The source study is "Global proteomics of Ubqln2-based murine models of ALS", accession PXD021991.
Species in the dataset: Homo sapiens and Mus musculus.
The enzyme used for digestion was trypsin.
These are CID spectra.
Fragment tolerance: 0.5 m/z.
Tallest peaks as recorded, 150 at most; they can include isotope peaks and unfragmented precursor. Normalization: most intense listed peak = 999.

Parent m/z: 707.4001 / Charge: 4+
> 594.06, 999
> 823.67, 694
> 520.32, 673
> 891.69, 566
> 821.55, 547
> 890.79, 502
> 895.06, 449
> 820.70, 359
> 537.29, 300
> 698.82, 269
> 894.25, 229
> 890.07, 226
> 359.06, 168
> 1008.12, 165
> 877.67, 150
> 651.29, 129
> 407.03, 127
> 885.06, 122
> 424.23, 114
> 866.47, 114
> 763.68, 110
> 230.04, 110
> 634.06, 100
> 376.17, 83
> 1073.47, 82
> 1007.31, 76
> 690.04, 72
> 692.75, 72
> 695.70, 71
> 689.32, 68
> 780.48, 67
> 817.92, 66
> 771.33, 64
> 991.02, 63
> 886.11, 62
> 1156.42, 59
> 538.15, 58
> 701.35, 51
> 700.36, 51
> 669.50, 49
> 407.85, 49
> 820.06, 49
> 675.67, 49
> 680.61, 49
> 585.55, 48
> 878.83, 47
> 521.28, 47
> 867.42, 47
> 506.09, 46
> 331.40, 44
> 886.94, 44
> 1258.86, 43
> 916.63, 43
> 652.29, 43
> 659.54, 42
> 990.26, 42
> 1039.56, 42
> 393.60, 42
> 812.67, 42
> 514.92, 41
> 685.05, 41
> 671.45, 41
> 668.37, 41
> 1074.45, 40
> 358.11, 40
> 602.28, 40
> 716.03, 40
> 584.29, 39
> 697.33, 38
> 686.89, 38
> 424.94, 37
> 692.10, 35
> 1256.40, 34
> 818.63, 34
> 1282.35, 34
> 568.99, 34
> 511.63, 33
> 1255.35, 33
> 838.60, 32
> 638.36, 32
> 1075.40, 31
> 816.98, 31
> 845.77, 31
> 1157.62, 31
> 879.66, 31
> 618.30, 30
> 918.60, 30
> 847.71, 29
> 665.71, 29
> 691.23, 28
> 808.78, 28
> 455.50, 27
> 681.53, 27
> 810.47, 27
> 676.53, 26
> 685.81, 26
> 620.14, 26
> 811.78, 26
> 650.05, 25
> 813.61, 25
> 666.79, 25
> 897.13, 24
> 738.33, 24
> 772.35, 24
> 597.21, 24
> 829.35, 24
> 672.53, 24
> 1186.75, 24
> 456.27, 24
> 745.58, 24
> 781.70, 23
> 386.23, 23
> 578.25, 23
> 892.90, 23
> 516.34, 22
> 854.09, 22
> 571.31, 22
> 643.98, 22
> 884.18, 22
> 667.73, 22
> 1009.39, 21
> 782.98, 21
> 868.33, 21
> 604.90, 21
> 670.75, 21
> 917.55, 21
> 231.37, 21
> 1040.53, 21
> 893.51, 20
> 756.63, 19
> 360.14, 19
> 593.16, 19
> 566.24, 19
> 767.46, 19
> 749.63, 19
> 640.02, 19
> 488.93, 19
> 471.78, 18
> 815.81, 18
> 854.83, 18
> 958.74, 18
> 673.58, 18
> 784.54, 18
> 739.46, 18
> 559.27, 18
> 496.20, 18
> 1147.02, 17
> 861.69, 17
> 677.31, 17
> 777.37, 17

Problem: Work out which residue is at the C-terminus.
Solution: Lysine (K).

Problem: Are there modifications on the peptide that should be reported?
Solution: Yes, it is modified: a TMT 6/10/11-plex tag on the N-terminus, a TMT 6/10/11-plex tag on K3, a TMT 6/10/11-plex tag on K15 and a TMT 6/10/11-plex tag on K16.

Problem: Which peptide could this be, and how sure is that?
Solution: [TMT6plex]-EPK[TMT6plex]PEPMEEDLPENK[TMT6plex]K[TMT6plex]
Confidence: secure, 99%

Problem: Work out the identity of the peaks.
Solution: 359.06 = b1, 360.14 = b1 isotope, 376.17 = y1, 407.03 = b3(2+), 424.23 = y3(2+), 520.32 = b5(2+), 537.29 = y5(2+), 594.06 = y6(2+), 651.29 = y7(2+), 698.82 = b8(2+), 763.68 = b9(2+), 820.70 = b10(2+), 823.67 = y15(3+), 877.67 = b11(2+), 894.25 = y11(2+), 1039.56 = b5, 1040.53 = b5 isotope, 1073.47 = y5, 1074.45 = y5 isotope